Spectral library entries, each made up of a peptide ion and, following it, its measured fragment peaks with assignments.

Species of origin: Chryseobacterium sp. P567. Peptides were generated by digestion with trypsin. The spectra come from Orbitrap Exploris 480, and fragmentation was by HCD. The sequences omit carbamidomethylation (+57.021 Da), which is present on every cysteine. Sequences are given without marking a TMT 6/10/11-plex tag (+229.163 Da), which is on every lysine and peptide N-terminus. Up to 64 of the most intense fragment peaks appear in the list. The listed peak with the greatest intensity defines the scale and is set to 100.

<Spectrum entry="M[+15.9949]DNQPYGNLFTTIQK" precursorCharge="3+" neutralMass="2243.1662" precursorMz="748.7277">
<mz_array>110.071 120.081 136.076 172.072 185.092 187.144 202.078 225.196 230.170 233.128 261.124 284.124 318.145 359.213 367.671 376.276 383.192 416.193 432.188 433.297 444.724 473.329 487.309 488.256 501.266 504.334 545.271 548.324 574.801 575.302 606.275 608.307 617.418 635.323 639.803 640.304 642.340 647.392 670.335 694.361 704.343 706.340 716.363 716.861 718.466 721.371 734.334 766.393 800.403 800.905 809.909 819.513 831.418 888.439 966.580 967.584 994.449 1001.526 1101.515 1102.518 1148.600 1149.600 1165.514 1166.516</mz_array>
<intensity_array>12 34 10 7 8 8 17 11 50 20 8 10 8 8 21 69 7 9 25 35 21 9 14 19 10 96 9 48 14 18 10 13 32 27 25 35 8 47 29 10 9 9 12 21 29 33 100 8 9 19 8 39 7 9 19 22 9 15 9 11 15 19 15 19</intensity_array>
<label>"" "Imm-F" "Imm-Y" "" "" "" "" "" "tag ion" "" "" "" "PYG internal" "" "" "y1" "" "" "PYGN internal" "" "" "" "y2-NH3" "" "" "y2" "PYGNL internal" "" "" "" "b3" "" "y3" "" "" "" "" "" "b4-CH4SO" "" "" "a4" "" "" "y4" "" "b4" "" "" "" "" "y5" "" "" "y6" "y6 13C" "b6" "" "b8-CH4SO" "b8-CH4SO 13C" "" "" "b8" "b8 13C"</label>
</Spectrum>
Estimated confidence: almost certain, 99%

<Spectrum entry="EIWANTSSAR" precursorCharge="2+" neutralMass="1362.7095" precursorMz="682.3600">
<mz_array>110.071 112.087 114.066 116.070 158.092 159.091 173.149 175.119 188.160 202.078 229.129 230.170 246.156 248.180 316.161 331.218 333.188 359.213 376.276 401.234 420.220 444.302 463.749 472.297 472.753 473.307 498.260 498.753 500.302 507.266 521.267 618.284 630.381 635.310 649.397 649.899 650.401 658.376 660.349 667.355 673.356 706.348 729.413 798.490 799.497 843.455 892.426 944.507 1005.510 1013.518 1031.538 1100.550 1118.568 1134.552 1141.663 1142.669 1162.565 1188.569 1189.579 1191.577 1205.587 1206.590 1208.597 1236.590</mz_array>
<intensity_array>27 8 7 6 18 6 6 61 7 69 16 74 7 6 12 38 6 100 15 9 7 22 7 60 8 7 7 6 9 6 8 9 10 17 15 23 89 44 20 10 29 35 44 7 10 38 71 14 65 6 13 8 11 27 7 8 6 8 13 11 31 85 79 5</intensity_array>
<label>"" "Imm-R-NH3" "" "" "y1-NH3" "Imm-W" "" "y1" "" "" "y2-NH3" "tag ion" "y2" "" "y3-NH3" "a1" "y3" "b1" "" "" "y4" "a2" "" "b2" "" "" "" "" "" "" "y5" "y6-NH3" "a3" "y6" "" "" "" "b3" "" "" "prec-H2O(2+)" "y7" "b4" "" "" "b5" "y8" "b6" "y9" "b7-H2O" "b7" "b8-H2O" "b8" "" "" "" "" "" "" "" "" "" "" ""</label>
</Spectrum>
Estimated confidence: almost certain, 99%

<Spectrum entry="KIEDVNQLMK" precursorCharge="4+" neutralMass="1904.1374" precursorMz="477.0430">
<mz_array>120.081 132.077 136.076 169.133 187.108 197.128 202.078 226.082 230.170 254.162 280.220 294.217 336.762 350.760 365.727 376.276 401.284 415.281 429.257 429.589 436.802 446.267 463.790 472.293 472.794 475.343 494.282 507.316 509.314 521.832 522.329 530.842 546.385 557.349 565.353 570.345 570.838 574.339 577.320 578.852 579.350 587.863 595.328 620.324 620.400 622.396 629.382 634.370 634.866 643.379 677.412 687.423 714.402 724.387 731.432 742.397 783.386 787.460 944.581 1000.566 1157.691</mz_array>
<intensity_array>8 3 4 1 1 1 11 3 10 2 1 2 2 7 1 39 1 9 1 1 4 2 3 4 100 2 2 64 4 2 27 4 2 1 8 1 2 10 2 1 37 16 6 4 10 1 12 1 16 20 2 3 1 1 2 3 3 1 2 1 3</intensity_array>
<label>"" "" "" "" "" "" "" "" "tag ion" "y2(2+)" "" "b1(2+)" "" "b2(2+)" "" "y1" "" "b3(2+)" "" "" "" "" "b4-H2O(2+)" "" "b4(2+)" "" "" "y2" "" "" "b5(2+)" "" "" "" "" "b6-H2O(2+)" "b6-NH3(2+)" "" "" "" "b6(2+)" "" "" "" "y3" "" "" "b7-H2O(2+)" "b7-NH3(2+)" "b7(2+)" "" "" "" "" "y4-NH3" "" "" "" "b4" "" "b6"</label>
</Spectrum>
Estimated confidence: almost certain, 99%